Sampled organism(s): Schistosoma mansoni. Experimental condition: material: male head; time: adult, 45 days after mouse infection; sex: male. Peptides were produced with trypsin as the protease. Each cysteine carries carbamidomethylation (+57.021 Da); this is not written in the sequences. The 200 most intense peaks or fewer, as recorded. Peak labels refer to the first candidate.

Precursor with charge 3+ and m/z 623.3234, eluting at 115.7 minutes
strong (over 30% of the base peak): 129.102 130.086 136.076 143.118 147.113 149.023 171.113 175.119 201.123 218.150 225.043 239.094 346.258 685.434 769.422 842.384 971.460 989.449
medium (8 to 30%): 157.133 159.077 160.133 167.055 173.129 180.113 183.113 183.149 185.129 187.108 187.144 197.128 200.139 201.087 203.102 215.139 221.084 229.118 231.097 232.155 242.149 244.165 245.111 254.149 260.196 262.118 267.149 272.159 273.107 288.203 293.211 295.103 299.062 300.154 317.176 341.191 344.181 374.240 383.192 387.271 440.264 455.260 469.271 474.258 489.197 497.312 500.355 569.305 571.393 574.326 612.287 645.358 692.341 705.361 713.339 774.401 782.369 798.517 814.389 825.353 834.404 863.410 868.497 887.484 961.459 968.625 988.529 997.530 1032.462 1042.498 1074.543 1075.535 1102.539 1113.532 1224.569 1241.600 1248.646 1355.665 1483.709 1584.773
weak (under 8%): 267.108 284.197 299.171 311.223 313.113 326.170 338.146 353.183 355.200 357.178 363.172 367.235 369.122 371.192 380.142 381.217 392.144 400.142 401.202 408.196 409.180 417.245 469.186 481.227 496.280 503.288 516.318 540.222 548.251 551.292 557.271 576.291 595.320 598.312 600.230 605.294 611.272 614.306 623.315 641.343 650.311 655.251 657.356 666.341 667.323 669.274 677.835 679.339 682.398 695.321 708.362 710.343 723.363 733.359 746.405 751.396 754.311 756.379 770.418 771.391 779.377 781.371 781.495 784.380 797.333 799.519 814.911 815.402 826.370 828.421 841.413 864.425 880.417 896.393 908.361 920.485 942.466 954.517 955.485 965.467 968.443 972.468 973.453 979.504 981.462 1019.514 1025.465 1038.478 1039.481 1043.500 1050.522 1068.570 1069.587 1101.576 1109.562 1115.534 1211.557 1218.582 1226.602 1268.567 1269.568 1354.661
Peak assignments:
147.113 y1 +K
218.150 y2 +A
374.240 y4 +GV
503.288 y5 +E
574.326 y6 +A
705.361 y7 +M
353.183 y7(2+)
834.404 y8 +E
971.460 y9 +H
1042.498 y10 +A
1113.532 y11 +A
557.271 y11(2+)
1241.600 y12 +Q
1483.709 y14 +EL
1584.773 y15 +T
171.113 b2 +LG
284.197 b3 +L
129.102 y1-H2O
130.086 y1-NH3
200.139 y2-H2O
201.123 y2-NH3
344.181 y7-H2O(2+)
1025.465 y10-NH3
1224.569 y12-NH3
733.359 y14-H2O(2+)
784.380 y15-NH3(2+)
367.235 b4-H2O
496.280 b5-H2O
143.118 a2
254.149 internal GLT-H2O
272.159 internal GLT
338.146 internal AHE
357.178 internal AEGV
371.192 internal ELQ
401.202 internal GLTE
408.196 internal QAAH
409.180 internal AAHE
469.186 internal AHEM
972.468 y9+i
1043.500 y10+i
Putative peptide: LGLTELQAAHEMAEGVAK
Estimated confidence: confident, 99%
Could also be: none found
Modified residues: none
Elemental formula: C80H134N22O27S
Theoretical neutral mass: 1866.9509 Da
Precursor mass error: -1.4 ppm
Matched intensity: 26%
Bonds covered: 14 of 17
Order not fixed by the main ion series: L1-G2, E5-L6, G15-V16